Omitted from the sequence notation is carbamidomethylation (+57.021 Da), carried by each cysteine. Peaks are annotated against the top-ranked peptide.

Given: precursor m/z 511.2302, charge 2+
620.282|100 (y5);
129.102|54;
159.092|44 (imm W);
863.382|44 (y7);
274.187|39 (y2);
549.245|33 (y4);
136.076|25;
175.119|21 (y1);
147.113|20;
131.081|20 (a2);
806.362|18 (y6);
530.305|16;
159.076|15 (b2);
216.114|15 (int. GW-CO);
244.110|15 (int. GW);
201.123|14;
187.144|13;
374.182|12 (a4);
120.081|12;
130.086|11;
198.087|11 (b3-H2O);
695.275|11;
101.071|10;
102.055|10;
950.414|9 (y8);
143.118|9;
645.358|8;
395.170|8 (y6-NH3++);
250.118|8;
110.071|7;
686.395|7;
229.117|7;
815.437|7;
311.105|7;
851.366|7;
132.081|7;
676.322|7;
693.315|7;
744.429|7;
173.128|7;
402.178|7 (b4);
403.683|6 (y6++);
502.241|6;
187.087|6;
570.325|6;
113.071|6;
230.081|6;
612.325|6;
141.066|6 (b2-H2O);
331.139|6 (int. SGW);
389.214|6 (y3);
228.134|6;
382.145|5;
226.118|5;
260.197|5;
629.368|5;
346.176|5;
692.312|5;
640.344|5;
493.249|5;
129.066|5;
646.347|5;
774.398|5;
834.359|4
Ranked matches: {"ASGWACDVR": "near certain, 99%"}
PTMs: only the fixed ones
Chemical formula: C42H64N14O14S
Mass error: +1.1 ppm
Cleavages seen: 8 of 8
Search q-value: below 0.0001
Order not shown by the fragments: none

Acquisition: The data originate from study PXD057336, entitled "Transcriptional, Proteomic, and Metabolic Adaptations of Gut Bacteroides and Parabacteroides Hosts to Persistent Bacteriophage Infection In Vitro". The enzyme used for digestion was trypsin. Measured on Orbitrap Exploris 480 (HCD).